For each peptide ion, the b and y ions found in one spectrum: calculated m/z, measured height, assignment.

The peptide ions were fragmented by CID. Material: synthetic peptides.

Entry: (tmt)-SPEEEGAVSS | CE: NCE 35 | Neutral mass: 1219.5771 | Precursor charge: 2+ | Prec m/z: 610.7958
Ion m/z | intensity | assignment
193.082 | 7 | y2+
292.150 | 7 | y3+
543.298 | 4 | b3+
549.251 | 15 | y6+
672.340 | 7 | b4+
801.383 | 11 | b5+
858.404 | 11 | b6+
929.441 | 100 | b7+
1028.510 | 67 | b8+
$$$$

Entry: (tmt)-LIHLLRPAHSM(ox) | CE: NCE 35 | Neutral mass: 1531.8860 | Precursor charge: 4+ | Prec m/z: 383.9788
Ion m/z | intensity | assignment
166.053 | 6 | y1+
253.085 | 14 | y2+
279.621 | 1 | y5++
297.202 | 36 | b3++
314.173 | 6 | y8+++
325.894 | 9 | b6+++
343.254 | 7 | b1+
353.744 | 11 | b4++
359.859 | 14 | y9+++
414.213 | 12 | y7++
427.610 | 54 | b9+++
456.338 | 100 | b2+
470.755 | 37 | y8++
488.337 | 1 | b6++
539.285 | 6 | y9++
558.234 | 2 | y5+
572.382 | 21 | b8++
593.397 | 7 | b3+
640.911 | 5 | b9++
$$$$

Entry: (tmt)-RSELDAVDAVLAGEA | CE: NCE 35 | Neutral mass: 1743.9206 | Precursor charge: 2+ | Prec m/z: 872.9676
Ion m/z | intensity | assignment
347.156 | 1 | y4+
386.271 | 1 | b1+
460.240 | 4 | y5+
500.785 | 6 | b7++
558.298 | 61 | b8++
559.309 | 25 | y6+
593.817 | 74 | b9++
602.346 | 4 | b3+
630.346 | 5 | y7+
643.351 | 100 | b10++
699.893 | 87 | b11++
715.430 | 3 | b4+
735.412 | 45 | b12++
763.922 | 28 | b13++
828.444 | 94 | b14++
830.457 | 50 | b5+
901.494 | 5 | b6+
915.478 | 1 | y10+
1000.562 | 12 | b7+
1115.589 | 45 | b8+
1186.627 | 13 | b9+
1285.695 | 27 | b10+
1398.779 | 9 | b11+
1469.816 | 3 | b12+
1526.838 | 2 | b13+
$$$$

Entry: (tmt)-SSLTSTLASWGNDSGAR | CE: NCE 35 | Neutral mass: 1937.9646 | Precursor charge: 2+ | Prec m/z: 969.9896
Ion m/z | intensity | assignment
317.202 | 10 | b1+
390.210 | 63 | y4+
404.234 | 18 | b2+
505.237 | 11 | y5+
517.318 | 17 | b3+
567.270 | 4 | y11++
618.366 | 27 | b4+
619.279 | 3 | y6+
661.310 | 1 | y13++
676.301 | 45 | y7+
705.398 | 32 | b5+
768.376 | 1 | y15++
806.446 | 28 | b6+
811.892 | 6 | y16++
862.380 | 51 | y8+
919.530 | 75 | b7+
949.412 | 54 | y9+
990.567 | 46 | b8+
1020.449 | 34 | y10+
1077.599 | 25 | b9+
1133.533 | 39 | y11+
1234.581 | 20 | y12+
1263.678 | 10 | b10+
1320.700 | 5 | b11+
1321.613 | 47 | y13+
1422.661 | 37 | y14+
1434.743 | 1 | b12+
1535.745 | 17 | y15+
1549.770 | 100 | b13+
1622.777 | 8 | y16+
1636.802 | 6 | b14+
1693.823 | 5 | b15+
1764.860 | 21 | b16+
$$$$

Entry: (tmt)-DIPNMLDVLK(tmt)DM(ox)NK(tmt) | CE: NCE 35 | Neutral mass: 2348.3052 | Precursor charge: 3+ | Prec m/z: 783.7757
Ion m/z | intensity | assignment
345.197 | 43 | b1+
458.281 | 29 | b2+
637.354 | 14 | y3+
661.399 | 43 | y7++
799.473 | 29 | b10++
856.987 | 100 | b11++
946.523 | 57 | y12++
1028.528 | 57 | b7+
$$$$

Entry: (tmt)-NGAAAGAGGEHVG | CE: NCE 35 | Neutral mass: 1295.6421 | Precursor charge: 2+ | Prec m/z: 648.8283
Ion m/z | intensity | assignment
312.167 | 3 | y3+
543.309 | 2 | b4+
555.252 | 2 | y6+
561.778 | 100 | b11++
611.312 | 51 | b12++
614.346 | 4 | b5+
626.289 | 4 | y7+
671.367 | 2 | b6+
683.311 | 2 | y8+
742.405 | 5 | b7+
754.348 | 1 | y9+
799.426 | 3 | b8+
856.447 | 3 | b9+
985.490 | 29 | b10+
$$$$

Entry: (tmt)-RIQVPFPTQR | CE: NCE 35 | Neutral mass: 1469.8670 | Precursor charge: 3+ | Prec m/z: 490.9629
Ion m/z | intensity | assignment
175.119 | 35 | y1+
193.639 | 5 | b1++
250.181 | 2 | b2++
251.143 | 6 | y4++
303.178 | 3 | y2+
314.211 | 33 | b3++
363.745 | 19 | b4++
373.203 | 8 | y6++
386.271 | 5 | b1+
404.225 | 8 | y3+
412.271 | 47 | b5++
422.737 | 3 | y7++
485.805 | 41 | b6++
486.767 | 3 | y8++
499.355 | 9 | b2+
501.278 | 66 | y4+
534.332 | 12 | b7++
543.309 | 28 | y9++
584.856 | 49 | b8++
627.414 | 16 | b3+
648.346 | 100 | y5+
648.885 | 74 | b9++
726.482 | 12 | b4+
745.399 | 82 | y6+
823.535 | 1 | b5+
844.468 | 6 | y7+
970.604 | 8 | b6+
972.526 | 2 | y8+
1085.610 | 1 | y9+
1168.704 | 1 | b8+
$$$$

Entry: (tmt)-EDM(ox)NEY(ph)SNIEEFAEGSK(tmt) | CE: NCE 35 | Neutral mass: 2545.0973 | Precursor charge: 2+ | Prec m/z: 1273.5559
Ion m/z | intensity | assignment
359.213 | 4 | b1+
376.276 | 16 | y1+
463.308 | 15 | y2+
474.240 | 100 | b2+
520.329 | 86 | y3+
563.285 | 1 | y8++
619.827 | 3 | y9++
621.275 | 45 | b3+
649.372 | 46 | y4+
720.409 | 64 | y5+
735.318 | 59 | b4+
841.879 | 2 | y12++
864.361 | 31 | b5+
867.477 | 92 | y6+
906.401 | 13 | y13++
963.422 | 6 | y14++
996.520 | 85 | y7+
1036.940 | 3 | y15++
1094.453 | 1 | y16++
1107.390 | 48 | b6+
1125.562 | 98 | y8+
1194.422 | 49 | b7+
1238.647 | 48 | y9+
1308.465 | 20 | b8+
1352.690 | 31 | y10+
1421.549 | 56 | b9+
1439.722 | 43 | y11+
1550.592 | 36 | b10+
1679.635 | 41 | b11+
1682.751 | 35 | y12+
1811.794 | 5 | y13+
1826.703 | 26 | b12+
1897.740 | 20 | b13+
1925.837 | 14 | y14+
$$$$